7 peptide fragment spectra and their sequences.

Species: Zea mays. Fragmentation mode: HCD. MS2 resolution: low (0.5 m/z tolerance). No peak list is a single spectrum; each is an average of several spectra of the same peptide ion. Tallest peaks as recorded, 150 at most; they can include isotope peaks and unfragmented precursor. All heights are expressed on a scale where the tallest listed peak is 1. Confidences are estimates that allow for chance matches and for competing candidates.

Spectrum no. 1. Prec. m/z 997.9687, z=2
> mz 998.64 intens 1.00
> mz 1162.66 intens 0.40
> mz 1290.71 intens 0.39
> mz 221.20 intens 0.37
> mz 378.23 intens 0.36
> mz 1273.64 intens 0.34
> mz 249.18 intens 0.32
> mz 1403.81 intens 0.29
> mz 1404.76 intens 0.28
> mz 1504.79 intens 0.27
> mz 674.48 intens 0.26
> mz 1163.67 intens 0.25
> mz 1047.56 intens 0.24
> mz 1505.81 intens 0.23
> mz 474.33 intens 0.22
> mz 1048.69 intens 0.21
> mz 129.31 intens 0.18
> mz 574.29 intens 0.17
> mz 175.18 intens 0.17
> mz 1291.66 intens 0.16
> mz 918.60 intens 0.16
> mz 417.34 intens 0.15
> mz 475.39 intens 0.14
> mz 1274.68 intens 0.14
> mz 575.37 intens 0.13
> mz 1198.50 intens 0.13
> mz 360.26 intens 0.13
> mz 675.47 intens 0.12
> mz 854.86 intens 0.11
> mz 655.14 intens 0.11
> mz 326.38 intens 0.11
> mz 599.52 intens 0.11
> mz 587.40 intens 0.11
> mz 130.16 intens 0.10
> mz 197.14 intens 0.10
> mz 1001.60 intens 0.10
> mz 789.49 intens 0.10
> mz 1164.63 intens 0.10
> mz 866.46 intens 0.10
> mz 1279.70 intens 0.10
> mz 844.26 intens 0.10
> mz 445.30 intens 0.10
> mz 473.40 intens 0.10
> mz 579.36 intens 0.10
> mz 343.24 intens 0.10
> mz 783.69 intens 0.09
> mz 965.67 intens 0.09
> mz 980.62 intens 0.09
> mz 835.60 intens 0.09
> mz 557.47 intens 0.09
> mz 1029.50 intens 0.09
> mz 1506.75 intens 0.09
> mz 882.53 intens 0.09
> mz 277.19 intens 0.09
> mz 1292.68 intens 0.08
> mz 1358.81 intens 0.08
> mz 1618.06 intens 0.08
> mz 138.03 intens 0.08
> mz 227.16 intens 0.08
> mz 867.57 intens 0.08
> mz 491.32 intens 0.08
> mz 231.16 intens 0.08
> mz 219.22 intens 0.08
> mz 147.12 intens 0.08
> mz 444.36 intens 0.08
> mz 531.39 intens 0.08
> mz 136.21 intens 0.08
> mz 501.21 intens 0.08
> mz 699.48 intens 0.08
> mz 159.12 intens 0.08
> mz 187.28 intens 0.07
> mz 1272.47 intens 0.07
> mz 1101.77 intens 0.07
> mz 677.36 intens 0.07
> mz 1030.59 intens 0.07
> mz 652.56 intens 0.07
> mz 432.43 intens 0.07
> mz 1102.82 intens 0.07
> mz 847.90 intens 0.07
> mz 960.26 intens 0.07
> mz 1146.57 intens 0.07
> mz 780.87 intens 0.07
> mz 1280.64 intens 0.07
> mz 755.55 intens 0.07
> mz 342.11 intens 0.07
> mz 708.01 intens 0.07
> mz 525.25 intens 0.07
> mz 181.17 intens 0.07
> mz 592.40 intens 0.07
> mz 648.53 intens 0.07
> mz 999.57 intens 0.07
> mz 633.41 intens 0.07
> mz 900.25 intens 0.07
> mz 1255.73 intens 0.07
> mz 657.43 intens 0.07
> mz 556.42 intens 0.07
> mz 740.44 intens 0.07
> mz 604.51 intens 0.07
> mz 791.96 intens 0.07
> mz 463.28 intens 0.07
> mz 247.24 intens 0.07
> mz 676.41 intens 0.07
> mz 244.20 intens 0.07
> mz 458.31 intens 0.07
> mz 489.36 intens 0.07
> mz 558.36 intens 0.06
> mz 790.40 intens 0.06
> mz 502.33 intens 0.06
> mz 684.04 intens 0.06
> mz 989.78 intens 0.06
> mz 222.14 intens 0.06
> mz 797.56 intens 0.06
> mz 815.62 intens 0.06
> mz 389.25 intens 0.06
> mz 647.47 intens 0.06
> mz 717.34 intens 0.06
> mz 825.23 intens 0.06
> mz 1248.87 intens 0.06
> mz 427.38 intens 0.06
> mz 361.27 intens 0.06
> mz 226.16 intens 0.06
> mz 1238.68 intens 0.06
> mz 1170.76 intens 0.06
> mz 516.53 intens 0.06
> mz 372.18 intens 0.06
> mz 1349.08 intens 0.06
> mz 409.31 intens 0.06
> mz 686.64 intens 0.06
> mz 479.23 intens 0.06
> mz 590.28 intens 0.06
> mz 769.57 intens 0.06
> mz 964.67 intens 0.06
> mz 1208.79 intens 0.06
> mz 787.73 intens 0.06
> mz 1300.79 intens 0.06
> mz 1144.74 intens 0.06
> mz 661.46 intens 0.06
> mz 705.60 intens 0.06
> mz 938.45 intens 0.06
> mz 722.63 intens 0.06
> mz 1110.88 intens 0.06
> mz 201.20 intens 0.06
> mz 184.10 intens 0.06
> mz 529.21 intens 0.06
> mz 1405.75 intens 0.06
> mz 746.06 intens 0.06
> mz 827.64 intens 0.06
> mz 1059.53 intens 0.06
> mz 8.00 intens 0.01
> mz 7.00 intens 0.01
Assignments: 175.18 -> y1; 221.20 -> a2; 231.16 -> b2-H2O; 249.18 -> b2; 343.24 -> y3-NH3; 360.26 -> y3; 378.23 -> b3; 417.34 -> y4; 463.28 -> a4; 473.40 -> b4-H2O; 474.33 -> y5; 491.32 -> b4; 574.29 -> b5-H2O; 587.40 -> y6; 592.40 -> b5; 657.43 -> y7-NH3; 674.48 -> y7; 675.47 -> y7 isotope; 705.60 -> b6; 789.49 -> y8; 790.40 -> y8 isotope; 815.62 -> b7-H2O; 918.60 -> y9; 1047.56 -> y10; 1162.66 -> y11; 1163.67 -> y11 isotope; 1273.64 -> y12-NH3; 1274.68 -> y12-NH3 isotope; 1290.71 -> y12; 1291.66 -> y12 isotope; 1403.81 -> y13; 1404.76 -> y13 isotope; 1504.79 -> y14; 1505.81 -> y14 isotope
Sequence: TFEITLQDEEN(deam)SLGGGQR
Confidence: high

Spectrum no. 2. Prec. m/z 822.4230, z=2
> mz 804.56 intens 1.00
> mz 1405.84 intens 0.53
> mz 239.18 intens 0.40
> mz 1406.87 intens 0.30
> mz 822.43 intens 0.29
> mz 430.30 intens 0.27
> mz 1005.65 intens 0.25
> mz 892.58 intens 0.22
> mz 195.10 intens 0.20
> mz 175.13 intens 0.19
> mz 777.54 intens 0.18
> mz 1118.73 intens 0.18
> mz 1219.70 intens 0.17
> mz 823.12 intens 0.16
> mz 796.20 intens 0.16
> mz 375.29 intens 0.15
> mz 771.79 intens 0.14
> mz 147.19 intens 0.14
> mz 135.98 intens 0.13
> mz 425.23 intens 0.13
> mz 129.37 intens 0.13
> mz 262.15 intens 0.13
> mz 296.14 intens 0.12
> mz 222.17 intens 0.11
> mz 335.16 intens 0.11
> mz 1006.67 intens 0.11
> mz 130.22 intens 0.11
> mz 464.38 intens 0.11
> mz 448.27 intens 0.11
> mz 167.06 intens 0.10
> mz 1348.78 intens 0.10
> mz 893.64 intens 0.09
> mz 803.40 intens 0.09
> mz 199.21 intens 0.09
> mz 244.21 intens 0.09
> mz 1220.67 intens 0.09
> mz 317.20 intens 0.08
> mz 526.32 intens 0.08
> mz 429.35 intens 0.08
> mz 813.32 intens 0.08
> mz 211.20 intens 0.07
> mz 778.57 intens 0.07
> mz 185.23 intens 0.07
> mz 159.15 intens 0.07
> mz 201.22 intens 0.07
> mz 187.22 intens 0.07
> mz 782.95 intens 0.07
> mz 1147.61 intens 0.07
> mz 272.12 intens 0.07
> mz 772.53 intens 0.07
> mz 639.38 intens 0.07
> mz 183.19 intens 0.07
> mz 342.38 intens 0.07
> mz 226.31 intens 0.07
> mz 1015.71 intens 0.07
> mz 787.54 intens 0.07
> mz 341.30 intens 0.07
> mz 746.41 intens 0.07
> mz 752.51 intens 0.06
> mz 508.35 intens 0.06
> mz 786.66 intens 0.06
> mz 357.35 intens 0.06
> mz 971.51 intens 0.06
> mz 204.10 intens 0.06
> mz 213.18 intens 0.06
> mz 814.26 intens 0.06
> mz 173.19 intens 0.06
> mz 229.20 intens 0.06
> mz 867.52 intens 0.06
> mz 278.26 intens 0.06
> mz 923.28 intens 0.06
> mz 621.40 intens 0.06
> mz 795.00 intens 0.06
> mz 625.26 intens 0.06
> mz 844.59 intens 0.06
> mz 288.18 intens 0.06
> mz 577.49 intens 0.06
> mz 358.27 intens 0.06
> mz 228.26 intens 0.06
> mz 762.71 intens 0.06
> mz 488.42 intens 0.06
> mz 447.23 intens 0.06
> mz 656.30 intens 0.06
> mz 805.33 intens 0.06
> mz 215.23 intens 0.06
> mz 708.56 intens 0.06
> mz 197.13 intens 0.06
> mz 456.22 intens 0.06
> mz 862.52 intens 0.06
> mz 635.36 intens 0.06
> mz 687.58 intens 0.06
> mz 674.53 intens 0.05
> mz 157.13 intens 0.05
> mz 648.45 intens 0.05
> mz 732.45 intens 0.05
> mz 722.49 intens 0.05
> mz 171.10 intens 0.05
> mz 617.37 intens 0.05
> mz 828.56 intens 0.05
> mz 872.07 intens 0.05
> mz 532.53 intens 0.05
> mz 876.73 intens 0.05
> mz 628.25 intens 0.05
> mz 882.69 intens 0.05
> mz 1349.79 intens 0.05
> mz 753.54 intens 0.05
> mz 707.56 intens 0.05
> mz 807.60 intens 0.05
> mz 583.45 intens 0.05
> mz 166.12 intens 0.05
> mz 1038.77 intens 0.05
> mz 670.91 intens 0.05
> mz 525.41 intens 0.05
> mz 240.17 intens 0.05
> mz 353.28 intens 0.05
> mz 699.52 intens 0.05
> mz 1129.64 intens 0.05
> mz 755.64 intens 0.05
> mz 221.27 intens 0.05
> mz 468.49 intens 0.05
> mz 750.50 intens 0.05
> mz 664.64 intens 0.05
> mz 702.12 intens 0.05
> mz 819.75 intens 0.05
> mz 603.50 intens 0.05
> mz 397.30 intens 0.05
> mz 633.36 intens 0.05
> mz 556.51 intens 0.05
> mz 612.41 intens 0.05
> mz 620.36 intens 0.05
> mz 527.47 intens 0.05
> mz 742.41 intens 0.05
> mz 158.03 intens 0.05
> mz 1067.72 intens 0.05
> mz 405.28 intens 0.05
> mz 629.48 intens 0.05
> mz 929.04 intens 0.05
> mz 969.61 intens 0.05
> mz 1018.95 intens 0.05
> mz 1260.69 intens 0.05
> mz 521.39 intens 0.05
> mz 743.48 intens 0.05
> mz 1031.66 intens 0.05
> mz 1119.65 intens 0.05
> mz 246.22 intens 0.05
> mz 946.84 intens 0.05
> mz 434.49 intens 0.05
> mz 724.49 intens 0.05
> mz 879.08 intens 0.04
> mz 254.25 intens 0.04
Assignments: 175.13 -> y1; 211.20 -> a2; 221.27 -> b2-H2O; 222.17 -> b2-NH3; 228.26 -> y2-H2O; 229.20 -> y2-NH3; 239.18 -> b2; 246.22 -> y2; 278.26 -> b3-H2O; 296.14 -> b3; 375.29 -> y3-H2O; 397.30 -> a4; 425.23 -> b4; 464.38 -> y4; 508.35 -> b5-H2O; 526.32 -> b5; 577.49 -> y5; 621.40 -> b6-H2O; 639.38 -> b6; 648.45 -> y6; 752.51 -> b7; 777.54 -> y7; 778.57 -> y7 isotope; 867.52 -> b8; 892.58 -> y8; 893.64 -> y8 isotope; 1005.65 -> y9; 1006.67 -> y9 isotope; 1118.73 -> y10; 1119.65 -> y10 isotope; 1219.70 -> y11; 1220.67 -> y11 isotope; 1348.78 -> y12; 1349.79 -> y12 isotope; 1405.84 -> y13; 1406.87 -> y13 isotope
Sequence: THGETILDEAIAFAR
Confidence: high

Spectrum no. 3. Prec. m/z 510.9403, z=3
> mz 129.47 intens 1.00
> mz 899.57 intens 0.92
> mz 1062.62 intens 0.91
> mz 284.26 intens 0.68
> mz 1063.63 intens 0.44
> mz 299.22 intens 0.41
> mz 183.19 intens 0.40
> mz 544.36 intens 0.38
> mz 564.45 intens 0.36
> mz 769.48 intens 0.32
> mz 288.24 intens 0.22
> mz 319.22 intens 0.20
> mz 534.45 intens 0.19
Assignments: 284.26 -> y2; 288.24 -> y4^2; 299.22 -> a3; 899.57 -> y7; 1062.62 -> y8; 1063.63 -> y8 isotope
Sequence: VLNAAYLNPQYHK
Confidence: fairly high

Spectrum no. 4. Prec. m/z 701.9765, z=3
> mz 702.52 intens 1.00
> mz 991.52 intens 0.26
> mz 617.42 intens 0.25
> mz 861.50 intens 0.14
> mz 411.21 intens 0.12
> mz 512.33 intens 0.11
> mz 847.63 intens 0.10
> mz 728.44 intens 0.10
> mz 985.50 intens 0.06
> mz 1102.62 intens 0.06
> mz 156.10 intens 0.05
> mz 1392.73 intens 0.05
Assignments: 411.21 -> b4; 512.33 -> b5; 617.42 -> y5; 728.44 -> y6-NH3; 847.63 -> y15^2; 985.50 -> b10; 991.52 -> y8; 1102.62 -> y9-NH3; 1392.73 -> y12
Sequence: SDHATLSGSEQMDQSHFAR
Confidence: fairly high

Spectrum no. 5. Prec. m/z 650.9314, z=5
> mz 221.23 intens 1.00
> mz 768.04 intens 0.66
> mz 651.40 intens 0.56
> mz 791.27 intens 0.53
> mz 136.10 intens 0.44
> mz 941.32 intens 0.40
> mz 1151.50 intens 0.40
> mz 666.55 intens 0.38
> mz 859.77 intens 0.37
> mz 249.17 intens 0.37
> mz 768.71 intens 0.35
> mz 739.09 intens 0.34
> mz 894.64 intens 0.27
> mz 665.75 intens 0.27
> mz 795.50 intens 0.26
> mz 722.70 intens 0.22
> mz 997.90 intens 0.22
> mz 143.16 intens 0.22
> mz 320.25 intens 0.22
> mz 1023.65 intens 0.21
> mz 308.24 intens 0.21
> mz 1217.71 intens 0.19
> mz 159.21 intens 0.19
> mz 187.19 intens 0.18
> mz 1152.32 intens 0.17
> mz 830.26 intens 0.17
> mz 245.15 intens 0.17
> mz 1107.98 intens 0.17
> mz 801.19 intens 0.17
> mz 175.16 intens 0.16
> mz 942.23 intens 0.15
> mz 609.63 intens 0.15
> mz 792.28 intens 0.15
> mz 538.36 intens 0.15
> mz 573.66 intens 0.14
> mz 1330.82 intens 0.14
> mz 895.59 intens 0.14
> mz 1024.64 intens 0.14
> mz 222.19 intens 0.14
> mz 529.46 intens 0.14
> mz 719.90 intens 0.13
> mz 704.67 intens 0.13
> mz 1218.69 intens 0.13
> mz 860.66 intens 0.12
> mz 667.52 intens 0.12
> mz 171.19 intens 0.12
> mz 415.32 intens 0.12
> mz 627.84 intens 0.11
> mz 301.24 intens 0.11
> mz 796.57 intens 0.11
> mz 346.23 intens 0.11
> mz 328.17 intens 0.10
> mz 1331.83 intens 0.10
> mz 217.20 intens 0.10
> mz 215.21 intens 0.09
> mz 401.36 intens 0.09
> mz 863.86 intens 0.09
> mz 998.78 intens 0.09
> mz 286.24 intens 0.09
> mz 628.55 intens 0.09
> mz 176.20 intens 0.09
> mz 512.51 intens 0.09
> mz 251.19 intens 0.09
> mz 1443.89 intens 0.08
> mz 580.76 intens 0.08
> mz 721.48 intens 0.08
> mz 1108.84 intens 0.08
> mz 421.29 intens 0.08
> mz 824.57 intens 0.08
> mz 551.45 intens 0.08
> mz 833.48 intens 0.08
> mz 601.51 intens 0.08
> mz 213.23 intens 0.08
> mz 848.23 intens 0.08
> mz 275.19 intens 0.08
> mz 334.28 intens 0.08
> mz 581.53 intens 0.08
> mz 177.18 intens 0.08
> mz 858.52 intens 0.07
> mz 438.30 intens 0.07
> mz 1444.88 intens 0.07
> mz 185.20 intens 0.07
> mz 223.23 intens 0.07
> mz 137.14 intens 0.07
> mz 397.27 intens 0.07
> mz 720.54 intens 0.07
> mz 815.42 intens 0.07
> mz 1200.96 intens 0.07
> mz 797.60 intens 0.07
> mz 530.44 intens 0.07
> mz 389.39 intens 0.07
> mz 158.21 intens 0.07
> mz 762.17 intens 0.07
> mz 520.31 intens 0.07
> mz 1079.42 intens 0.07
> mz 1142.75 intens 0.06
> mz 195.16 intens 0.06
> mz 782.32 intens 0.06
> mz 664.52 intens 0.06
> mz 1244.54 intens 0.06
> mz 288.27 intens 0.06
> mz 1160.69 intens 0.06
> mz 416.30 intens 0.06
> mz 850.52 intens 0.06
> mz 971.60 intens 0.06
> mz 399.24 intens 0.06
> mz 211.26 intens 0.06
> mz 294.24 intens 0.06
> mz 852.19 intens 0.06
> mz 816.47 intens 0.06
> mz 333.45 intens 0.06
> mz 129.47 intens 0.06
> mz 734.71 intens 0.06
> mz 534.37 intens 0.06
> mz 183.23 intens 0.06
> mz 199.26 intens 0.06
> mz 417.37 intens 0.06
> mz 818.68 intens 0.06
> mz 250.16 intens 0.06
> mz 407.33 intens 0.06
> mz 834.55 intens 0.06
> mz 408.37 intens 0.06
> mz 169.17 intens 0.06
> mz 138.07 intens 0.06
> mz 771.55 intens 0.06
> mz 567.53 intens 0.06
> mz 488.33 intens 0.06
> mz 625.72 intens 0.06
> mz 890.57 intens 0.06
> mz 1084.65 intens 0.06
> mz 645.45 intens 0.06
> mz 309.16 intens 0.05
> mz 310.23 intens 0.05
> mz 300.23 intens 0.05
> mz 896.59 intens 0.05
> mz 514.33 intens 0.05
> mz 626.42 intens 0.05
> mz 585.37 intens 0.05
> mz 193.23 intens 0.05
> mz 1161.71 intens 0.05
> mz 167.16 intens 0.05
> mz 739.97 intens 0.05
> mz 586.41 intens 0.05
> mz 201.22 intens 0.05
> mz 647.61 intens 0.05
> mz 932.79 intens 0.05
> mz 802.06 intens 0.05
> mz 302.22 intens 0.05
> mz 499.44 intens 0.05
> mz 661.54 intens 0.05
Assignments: 136.10 -> immonium Y; 158.21 -> y1-NH3; 175.16 -> y1; 221.23 -> a2; 249.17 -> b2; 288.27 -> y2; 320.25 -> b3; 401.36 -> y3; 529.46 -> y4; 534.37 -> b5; 573.66 -> y14^3; 609.63 -> y10^2; 665.75 -> y16^3 or y11^2; 666.55 -> y5; 667.52 -> y5 isotope; 719.90 -> y17^3; 722.70 -> y12^2; 739.09 -> y18^3; 791.27 -> y13^2; 795.50 -> y6; 796.57 -> y6 isotope; 833.48 -> b8-H2O; 859.77 -> y14^2; 863.86 -> y22^3; 894.64 -> y7; 895.59 -> y7 isotope; 941.32 -> y15^2; 997.90 -> y16^2; 1023.65 -> y8; 1024.64 -> y8 isotope; 1107.98 -> y18^2; 1151.50 -> y19^2; 1160.69 -> y9; 1161.71 -> y9 isotope; 1217.71 -> y10; 1218.69 -> y10 isotope; 1330.82 -> y11; 1331.83 -> y11 isotope; 1443.89 -> y12; 1444.88 -> y12 isotope
Sequence: TFAVDETSVSGYIYHHLLGHEVEHQIIR
Confidence: high

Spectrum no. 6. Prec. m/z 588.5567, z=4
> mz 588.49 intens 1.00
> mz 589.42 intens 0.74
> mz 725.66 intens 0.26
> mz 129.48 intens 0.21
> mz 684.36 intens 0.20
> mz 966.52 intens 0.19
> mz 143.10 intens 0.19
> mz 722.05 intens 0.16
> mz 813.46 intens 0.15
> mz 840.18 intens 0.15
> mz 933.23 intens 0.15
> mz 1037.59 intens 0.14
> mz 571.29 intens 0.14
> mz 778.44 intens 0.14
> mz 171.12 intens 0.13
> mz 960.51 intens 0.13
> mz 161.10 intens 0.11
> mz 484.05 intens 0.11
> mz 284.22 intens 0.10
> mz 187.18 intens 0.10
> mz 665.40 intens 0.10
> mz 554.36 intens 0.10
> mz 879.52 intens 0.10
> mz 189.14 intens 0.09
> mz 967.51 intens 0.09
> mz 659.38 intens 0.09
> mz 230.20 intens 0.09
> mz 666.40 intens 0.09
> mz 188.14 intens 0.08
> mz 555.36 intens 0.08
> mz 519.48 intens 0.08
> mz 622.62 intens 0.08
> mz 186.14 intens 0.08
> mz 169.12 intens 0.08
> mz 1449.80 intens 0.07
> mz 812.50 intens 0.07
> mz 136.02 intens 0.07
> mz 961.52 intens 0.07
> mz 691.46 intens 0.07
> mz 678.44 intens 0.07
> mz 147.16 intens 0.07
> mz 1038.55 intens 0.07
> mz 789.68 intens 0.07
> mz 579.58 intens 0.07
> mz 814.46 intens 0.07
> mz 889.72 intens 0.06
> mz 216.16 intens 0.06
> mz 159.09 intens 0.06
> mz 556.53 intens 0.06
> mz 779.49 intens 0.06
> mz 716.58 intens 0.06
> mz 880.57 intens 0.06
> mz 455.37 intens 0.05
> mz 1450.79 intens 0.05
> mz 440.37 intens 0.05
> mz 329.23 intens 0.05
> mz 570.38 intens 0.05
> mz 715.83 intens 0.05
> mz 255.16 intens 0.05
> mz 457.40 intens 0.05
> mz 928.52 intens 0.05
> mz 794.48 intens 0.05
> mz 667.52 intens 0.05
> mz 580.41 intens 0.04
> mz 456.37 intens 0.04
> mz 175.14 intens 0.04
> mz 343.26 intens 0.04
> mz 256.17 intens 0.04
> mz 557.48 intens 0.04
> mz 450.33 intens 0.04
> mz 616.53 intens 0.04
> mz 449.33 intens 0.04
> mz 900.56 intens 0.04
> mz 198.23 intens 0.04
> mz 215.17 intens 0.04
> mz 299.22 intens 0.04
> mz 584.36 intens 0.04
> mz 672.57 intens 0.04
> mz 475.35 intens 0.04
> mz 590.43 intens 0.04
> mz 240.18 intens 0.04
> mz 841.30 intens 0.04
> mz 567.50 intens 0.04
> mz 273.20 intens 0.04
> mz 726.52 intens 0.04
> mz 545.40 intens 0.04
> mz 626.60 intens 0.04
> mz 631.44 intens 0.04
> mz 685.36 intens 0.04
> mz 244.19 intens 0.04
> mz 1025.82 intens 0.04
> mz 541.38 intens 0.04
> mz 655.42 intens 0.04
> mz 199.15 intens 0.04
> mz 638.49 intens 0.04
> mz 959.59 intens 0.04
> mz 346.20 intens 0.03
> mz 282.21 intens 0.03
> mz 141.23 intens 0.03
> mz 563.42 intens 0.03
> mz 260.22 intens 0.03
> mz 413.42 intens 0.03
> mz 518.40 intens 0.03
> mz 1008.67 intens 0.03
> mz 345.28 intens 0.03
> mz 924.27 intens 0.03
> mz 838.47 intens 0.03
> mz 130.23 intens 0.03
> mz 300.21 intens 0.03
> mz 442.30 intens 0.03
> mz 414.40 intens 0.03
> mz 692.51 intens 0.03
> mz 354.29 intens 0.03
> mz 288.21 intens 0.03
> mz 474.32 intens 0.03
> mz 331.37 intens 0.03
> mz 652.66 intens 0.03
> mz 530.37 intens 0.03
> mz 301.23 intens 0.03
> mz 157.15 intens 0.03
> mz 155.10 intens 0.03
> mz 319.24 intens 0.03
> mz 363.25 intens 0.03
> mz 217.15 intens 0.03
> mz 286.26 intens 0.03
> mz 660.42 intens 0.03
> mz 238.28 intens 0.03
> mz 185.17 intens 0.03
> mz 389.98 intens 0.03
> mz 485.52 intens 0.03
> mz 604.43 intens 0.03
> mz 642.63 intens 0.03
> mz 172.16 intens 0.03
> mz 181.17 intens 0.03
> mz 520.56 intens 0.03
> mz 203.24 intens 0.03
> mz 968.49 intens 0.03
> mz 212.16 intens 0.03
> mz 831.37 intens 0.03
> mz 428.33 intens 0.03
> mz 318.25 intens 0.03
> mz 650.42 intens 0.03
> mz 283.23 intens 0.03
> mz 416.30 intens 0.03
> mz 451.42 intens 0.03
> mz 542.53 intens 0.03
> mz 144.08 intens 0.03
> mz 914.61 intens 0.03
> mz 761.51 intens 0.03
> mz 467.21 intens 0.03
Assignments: 147.16 -> y1; 161.10 -> a2; 171.12 -> b2-H2O; 189.14 -> b2; 284.22 -> b3-H2O; 319.24 -> y3; 475.35 -> y4; 484.05 -> y14^3 or y9^2; 604.43 -> y5; 626.60 -> y12^2; 655.42 -> b7-H2O; 665.40 -> y19^3; 684.36 -> y20^3 or b14-H2O^2; 691.46 -> y6; 692.51 -> y6 isotope; 722.05 -> y21^3; 725.66 -> y14^2; 778.44 -> y7; 779.49 -> y7 isotope; 789.68 -> y15^2; 840.18 -> y16^2; 879.52 -> y8; 889.72 -> y17^2; 933.23 -> y18^2; 966.52 -> y9; 967.51 -> y9 isotope; 1025.82 -> y20^2; 1037.59 -> y10; 1038.55 -> y10 isotope; 1449.80 -> y14; 1450.79 -> y14 isotope
Sequence: STLGQSVTKPTTLASTSSERGDK
Confidence: high

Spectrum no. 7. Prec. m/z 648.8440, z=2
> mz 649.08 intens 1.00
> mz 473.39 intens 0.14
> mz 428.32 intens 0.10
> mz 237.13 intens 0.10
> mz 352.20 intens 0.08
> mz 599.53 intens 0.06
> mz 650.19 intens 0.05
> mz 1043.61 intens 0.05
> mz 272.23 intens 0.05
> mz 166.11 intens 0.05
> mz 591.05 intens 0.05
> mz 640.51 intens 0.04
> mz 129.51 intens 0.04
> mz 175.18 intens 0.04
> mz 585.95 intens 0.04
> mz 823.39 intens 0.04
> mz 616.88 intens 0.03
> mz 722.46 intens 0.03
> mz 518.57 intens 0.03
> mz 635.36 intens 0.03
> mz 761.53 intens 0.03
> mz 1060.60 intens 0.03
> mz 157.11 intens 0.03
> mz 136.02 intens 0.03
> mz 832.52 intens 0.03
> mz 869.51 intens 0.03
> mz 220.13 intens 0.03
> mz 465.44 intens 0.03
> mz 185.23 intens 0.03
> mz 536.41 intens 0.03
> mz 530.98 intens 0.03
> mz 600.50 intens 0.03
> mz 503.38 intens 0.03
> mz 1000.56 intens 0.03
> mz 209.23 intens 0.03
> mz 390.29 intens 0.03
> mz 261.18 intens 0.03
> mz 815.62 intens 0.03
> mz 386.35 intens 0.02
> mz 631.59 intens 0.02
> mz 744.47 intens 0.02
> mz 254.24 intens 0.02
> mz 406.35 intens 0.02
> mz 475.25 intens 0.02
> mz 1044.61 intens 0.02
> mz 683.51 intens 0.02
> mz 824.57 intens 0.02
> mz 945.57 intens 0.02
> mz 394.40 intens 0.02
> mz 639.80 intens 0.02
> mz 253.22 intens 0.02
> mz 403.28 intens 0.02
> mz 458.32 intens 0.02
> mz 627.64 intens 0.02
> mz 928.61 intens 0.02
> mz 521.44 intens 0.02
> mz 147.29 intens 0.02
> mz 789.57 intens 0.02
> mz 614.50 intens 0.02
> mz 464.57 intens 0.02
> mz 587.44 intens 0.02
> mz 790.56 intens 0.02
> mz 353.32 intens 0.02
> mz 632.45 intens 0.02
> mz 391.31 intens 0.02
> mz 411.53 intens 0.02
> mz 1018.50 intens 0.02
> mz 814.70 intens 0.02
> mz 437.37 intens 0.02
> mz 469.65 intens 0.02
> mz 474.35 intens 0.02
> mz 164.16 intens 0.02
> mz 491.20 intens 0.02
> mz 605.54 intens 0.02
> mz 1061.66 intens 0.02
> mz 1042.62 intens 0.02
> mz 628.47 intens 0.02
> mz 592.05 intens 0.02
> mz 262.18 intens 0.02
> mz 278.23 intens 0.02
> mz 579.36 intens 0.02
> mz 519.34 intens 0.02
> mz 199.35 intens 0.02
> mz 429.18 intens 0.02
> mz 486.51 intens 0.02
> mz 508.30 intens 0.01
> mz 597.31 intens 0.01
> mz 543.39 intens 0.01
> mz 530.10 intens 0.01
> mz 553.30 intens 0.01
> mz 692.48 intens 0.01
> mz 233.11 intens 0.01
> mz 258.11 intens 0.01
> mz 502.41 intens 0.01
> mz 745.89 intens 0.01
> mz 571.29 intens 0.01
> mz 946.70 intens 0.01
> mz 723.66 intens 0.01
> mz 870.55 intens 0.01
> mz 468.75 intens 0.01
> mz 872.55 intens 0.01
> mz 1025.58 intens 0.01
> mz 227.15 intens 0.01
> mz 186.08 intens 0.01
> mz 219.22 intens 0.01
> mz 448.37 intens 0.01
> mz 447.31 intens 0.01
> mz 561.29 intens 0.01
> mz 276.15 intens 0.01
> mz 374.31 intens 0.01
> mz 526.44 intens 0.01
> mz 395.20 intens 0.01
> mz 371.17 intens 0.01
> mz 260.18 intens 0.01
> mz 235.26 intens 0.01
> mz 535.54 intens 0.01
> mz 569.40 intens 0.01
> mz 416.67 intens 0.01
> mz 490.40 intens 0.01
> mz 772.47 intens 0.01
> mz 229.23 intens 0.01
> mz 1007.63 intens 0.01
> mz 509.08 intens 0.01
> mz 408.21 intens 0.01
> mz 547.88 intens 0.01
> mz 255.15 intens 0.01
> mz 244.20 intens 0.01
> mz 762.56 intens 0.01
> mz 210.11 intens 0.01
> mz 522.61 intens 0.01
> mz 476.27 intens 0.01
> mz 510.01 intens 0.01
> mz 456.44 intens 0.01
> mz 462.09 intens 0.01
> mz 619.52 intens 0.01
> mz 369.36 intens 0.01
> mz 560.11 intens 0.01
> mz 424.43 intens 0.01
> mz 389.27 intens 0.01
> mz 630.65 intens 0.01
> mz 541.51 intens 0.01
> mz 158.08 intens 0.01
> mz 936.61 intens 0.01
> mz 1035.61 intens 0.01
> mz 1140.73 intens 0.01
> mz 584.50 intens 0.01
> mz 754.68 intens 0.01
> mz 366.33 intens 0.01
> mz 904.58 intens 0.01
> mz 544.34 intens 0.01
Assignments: 175.18 -> y1; 209.23 -> a2; 219.22 -> b2-H2O; 237.13 -> b2; 254.24 -> y2-H2O; 272.23 -> y2; 352.20 -> b3; 353.32 -> b3 isotope; 428.32 -> y3; 429.18 -> y3 isotope; 447.31 -> b4-H2O; 473.39 -> y8^2; 536.41 -> b5; 543.39 -> y4; 599.53 -> y10^2; 761.53 -> y6; 762.56 -> y6 isotope; 832.52 -> y7; 869.51 -> b8; 870.55 -> b8 isotope; 945.57 -> y8; 946.70 -> y8 isotope; 1025.58 -> b9; 1043.61 -> y9-NH3; 1044.61 -> y9-NH3 isotope; 1060.60 -> y9; 1061.66 -> y9 isotope
Sequence: VHDLAFADRPR
Confidence: high